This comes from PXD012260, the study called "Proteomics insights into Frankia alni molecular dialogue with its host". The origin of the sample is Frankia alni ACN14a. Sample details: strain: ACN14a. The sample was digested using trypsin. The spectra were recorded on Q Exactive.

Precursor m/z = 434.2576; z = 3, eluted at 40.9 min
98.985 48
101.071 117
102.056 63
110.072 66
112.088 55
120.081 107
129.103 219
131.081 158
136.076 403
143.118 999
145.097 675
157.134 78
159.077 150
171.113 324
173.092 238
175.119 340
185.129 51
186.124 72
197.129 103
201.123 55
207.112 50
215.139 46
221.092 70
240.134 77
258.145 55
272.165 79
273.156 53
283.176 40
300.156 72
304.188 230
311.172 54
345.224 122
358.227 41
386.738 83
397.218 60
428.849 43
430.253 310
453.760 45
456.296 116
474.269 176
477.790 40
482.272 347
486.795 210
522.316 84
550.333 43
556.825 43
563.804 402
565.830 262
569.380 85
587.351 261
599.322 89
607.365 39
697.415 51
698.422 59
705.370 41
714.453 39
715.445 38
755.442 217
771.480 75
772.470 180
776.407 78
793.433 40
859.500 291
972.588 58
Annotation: 102.056 [imm(E)] | 112.088 [imm(R-NH3)] | 131.081 [int SA-CO] | 143.118 [a2] | 157.134 [int AL-CO] | 159.077 [int SA] | 171.113 [b2] | 175.119 [y1] | 185.129 [int AL] | 186.124 [int GK] | 201.123 [int LS] | 240.134 [b3-H2O] | 258.145 [b3] | 273.156 [int SGK] | 300.156 [int LEG] | 311.172 [b4-H2O] | 345.224 [y3] | 358.227 [y6^2] | 386.738 [y7^2] | 430.253 [y8^2] | 474.269 [y4] | 477.790 [y9-H2O^2] | 486.795 [y9^2] | 522.316 [y10^2] | 556.825 [y11-H2O^2] | 565.830 [y11^2] | 587.351 [y5] | 698.422 [y6-NH3] | 715.445 [y6] | 755.442 [y7-NH3] | 772.470 [y7] | 859.500 [y8] | 972.588 [y9]
Proposed peptide: GLSALSGKLEGLR [very high, 99%]
Modifications: none
Molecular formula: C56H101N17O18
Calculated mass: 1299.7510 Da
Backbone bonds with an ion: 10 of 12
Protein's organism: Frankia alni
Observed mass: 1299.751 Da
Stretches of unproven order: G1-L2, G11-L12